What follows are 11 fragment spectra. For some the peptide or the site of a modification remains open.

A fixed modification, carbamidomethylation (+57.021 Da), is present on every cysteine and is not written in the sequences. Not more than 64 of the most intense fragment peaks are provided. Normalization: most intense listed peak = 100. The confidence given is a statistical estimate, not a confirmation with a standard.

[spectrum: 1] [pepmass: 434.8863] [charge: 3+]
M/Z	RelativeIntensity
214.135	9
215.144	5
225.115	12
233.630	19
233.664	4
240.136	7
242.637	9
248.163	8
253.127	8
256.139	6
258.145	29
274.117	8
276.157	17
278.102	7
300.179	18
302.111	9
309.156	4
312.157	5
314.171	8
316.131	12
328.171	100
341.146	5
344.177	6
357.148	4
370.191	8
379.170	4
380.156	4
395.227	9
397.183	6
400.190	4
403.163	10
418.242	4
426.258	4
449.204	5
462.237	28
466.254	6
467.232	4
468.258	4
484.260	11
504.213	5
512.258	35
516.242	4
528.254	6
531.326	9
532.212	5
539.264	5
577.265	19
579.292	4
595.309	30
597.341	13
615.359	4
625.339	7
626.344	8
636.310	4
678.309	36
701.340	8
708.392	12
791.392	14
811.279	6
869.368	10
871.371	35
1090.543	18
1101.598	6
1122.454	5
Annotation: 276.157: y2, 462.237: y3, 577.265: y4, 678.309: y5, 791.392: y6, 328.171: b3, 512.258: b5, 625.339: b6, 258.145: y2-H2O, 708.392: b7-H2O, 300.179: a3, 484.260: a5, 274.117: DW-CO internal, 302.111: DW internal, 316.131: WE internal, 403.163: TDW internal, 516.242: LTDW internal
Assignment: GRNPSLTDWEK
Conf.: 0.99

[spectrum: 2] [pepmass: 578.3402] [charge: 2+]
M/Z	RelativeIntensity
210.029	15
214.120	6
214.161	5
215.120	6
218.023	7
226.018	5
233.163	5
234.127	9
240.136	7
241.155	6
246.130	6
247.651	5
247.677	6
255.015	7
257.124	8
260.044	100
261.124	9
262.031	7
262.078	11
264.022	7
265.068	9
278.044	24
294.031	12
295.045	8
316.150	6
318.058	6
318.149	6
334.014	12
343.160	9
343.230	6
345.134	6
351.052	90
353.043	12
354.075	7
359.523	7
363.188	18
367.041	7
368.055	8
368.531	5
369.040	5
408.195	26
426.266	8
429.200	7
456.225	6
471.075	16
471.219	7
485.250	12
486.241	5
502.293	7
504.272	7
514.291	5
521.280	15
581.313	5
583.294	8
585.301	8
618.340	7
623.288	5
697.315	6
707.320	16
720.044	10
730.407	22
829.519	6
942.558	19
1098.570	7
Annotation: 502.293: y5, 730.407: y7, 942.558: y9, 214.120: b2, 426.266: b4
Assignment: NVIVLDNAAVK
Conf.: 0.90

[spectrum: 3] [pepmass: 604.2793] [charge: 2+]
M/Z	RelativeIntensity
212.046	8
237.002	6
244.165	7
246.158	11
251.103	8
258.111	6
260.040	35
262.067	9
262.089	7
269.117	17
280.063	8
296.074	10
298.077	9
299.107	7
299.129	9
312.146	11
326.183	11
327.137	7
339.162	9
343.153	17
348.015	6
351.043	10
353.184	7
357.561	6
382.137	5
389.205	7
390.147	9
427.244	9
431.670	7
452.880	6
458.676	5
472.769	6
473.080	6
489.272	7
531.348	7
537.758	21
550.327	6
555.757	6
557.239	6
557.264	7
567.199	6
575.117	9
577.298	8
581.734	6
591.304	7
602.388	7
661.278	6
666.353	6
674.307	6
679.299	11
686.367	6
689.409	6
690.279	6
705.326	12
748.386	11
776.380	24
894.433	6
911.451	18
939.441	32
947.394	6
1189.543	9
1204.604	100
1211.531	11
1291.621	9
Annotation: 269.117: y2, 947.394: y7, 776.380: b6, 939.441: b7, 251.103: y2-H2O, 748.386: a6, 911.451: a7
Assignment: LFKEEEYYS
Conf.: 0.90

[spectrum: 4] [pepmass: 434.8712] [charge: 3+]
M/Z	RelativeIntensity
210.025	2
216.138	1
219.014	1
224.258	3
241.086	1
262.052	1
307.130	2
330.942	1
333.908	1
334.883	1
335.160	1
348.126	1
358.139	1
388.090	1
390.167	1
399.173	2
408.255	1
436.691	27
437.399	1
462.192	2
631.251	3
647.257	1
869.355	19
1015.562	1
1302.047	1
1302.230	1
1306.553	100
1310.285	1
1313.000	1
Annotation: 462.192: b8-NH3++
Assignment: TDRDFFASTDK
Conf.: 0.60
Runners-up: something unlisted (confidence 0.40)

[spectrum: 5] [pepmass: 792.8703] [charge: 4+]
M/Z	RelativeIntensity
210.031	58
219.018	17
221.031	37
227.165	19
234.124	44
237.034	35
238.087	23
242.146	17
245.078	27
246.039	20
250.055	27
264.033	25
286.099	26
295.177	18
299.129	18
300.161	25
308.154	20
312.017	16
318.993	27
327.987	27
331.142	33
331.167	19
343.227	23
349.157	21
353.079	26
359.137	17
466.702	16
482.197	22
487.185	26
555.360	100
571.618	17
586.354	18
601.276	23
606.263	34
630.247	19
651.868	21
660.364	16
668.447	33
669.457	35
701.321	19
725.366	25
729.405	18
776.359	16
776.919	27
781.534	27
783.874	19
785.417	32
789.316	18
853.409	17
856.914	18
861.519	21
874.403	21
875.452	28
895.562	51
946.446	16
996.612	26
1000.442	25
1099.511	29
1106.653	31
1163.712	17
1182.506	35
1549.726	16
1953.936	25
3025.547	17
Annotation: 1549.726: y14, 856.914: y15++, 853.409: b8, 1000.442: b9, 1099.511: b10, 785.417: y7-H2O
Assignment: SDLHSALEM[Oxidation]VDEIYDTNSTVEDIGNKEK
Conf.: 0.60
Runners-up: something unlisted (confidence 0.40)

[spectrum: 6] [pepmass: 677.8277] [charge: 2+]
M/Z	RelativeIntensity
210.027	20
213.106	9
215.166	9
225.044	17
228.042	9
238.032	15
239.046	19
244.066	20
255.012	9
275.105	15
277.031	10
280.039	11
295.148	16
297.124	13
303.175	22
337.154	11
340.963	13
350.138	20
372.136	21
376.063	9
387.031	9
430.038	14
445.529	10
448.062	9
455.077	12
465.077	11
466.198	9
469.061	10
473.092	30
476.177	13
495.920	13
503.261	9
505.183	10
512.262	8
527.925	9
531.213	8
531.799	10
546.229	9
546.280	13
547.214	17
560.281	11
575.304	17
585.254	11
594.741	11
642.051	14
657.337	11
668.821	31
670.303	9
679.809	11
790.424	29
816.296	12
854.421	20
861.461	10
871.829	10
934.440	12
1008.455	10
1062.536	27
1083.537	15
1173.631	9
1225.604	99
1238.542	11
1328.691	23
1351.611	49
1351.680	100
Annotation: 790.424: y7, 861.461: y8, 503.261: y10++, 1062.536: y11, 1225.604: y12, 476.177: b5-H2O, 547.214: b6-H2O, 668.821: precursor-H2O++
Assignment: [Acetyl]-SYGGSASQDIVTK
Conf.: 0.90

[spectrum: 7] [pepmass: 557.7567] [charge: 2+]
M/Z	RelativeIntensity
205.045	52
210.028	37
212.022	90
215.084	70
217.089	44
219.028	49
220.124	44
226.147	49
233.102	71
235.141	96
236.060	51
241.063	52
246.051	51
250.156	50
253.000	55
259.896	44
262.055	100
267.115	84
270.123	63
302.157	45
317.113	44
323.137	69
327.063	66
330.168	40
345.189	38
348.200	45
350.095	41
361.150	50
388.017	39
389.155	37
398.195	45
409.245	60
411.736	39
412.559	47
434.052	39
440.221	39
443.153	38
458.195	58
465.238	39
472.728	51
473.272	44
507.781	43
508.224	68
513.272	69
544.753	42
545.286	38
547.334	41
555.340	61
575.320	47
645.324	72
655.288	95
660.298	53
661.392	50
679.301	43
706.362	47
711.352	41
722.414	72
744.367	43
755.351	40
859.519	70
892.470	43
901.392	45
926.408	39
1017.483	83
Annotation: 655.288: y5, 901.392: y7, 508.224: y8++, 361.150: b3
Assignment: VNM[Oxidation]VMDSFR
Conf.: 0.90

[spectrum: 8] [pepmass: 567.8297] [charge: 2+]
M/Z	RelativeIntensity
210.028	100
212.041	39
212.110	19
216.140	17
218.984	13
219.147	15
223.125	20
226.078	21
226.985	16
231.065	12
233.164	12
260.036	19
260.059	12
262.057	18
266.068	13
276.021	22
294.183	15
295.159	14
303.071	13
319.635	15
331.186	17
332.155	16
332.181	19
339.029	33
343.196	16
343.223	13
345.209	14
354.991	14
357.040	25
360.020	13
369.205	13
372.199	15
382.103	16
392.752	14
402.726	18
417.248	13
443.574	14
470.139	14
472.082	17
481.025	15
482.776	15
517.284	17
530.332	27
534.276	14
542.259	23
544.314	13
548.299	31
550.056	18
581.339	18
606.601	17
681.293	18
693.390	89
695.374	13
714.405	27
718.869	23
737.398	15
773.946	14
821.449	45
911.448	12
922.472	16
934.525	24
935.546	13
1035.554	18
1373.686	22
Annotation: 417.248: y3, 530.332: y4, 693.390: y5, 821.449: y6, 934.525: y7
Assignment: VTLQYLLER
Conf.: 0.99

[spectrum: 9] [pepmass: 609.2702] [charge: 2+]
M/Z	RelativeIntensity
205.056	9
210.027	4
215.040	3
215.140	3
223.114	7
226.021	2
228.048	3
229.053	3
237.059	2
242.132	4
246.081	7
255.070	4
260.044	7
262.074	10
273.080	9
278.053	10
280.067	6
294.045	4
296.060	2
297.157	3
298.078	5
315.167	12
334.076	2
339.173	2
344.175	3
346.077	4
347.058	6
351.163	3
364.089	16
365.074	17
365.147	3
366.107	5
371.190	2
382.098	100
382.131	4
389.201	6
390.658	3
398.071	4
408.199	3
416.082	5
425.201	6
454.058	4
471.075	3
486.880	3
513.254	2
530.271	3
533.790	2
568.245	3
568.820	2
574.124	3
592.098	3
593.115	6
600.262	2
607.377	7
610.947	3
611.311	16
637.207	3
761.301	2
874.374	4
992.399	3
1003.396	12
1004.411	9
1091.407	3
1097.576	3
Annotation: 530.271: y4, 874.374: y7, 1003.396: y8, 215.140: b2, 344.175: b3, 600.262: precursor-H2O++
Assignment: TIENDDYYGK
Conf.: 0.90

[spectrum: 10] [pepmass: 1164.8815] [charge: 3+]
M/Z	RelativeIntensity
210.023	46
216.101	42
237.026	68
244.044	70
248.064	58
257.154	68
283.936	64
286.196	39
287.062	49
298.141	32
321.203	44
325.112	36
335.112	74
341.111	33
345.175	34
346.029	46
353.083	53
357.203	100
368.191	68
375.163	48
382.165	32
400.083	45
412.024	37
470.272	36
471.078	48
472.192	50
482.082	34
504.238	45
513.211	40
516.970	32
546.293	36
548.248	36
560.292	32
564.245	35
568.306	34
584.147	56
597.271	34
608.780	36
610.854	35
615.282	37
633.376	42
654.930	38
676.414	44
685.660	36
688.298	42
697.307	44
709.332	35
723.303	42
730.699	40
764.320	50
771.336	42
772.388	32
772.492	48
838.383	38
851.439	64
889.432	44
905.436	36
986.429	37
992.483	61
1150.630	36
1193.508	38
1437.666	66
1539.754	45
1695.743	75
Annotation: 851.439: y7, 1437.666: y11, 548.248: b4, 1695.743: b13-H2O
Assignment: QQQYYNNINYQQQLQTPYYYSMEPIFK
Conf.: 0.60
Runners-up: something unlisted (confidence 0.40)

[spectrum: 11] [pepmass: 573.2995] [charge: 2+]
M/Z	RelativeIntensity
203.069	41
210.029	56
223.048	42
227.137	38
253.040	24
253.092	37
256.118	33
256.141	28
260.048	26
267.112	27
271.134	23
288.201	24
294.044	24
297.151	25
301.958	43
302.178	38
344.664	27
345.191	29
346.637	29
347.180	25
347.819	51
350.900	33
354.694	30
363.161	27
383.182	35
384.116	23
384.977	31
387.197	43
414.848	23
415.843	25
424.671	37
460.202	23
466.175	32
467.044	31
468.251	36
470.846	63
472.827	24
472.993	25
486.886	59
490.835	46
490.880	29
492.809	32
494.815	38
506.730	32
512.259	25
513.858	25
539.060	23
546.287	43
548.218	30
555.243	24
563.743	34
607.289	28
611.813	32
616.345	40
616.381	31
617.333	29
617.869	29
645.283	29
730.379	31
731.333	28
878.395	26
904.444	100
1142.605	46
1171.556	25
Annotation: 616.345: y5, 730.379: y6, 904.444: y8
Assignment: QISSNNDIVR
Conf.: 0.90

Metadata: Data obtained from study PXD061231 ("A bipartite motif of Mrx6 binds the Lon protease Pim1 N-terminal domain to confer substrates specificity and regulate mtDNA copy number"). Taxonomy: Saccharomyces cerevisiae. The study asks how the Pet20-domain protein Mrx6, with Pet20 and Mam33, regulates mitochondrial DNA copy number in budding yeast through the Lon protease Pim1. Mitochondrial proteomes and immunoprecipitates from wild-type and mutant strains were analysed by LC-MS/MS to find proteins stabilised when the Mrx6-Pim1 interaction is lost. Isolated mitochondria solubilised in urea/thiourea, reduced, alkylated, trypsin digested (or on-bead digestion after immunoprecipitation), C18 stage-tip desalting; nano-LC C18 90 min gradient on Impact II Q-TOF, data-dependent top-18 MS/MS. The peptides come from proteins digested with trypsin. Tandem mass spectra were obtained on impact II. Peaks come from MaxQuant's processed lists, in which most multiply charged fragments are given as 1+.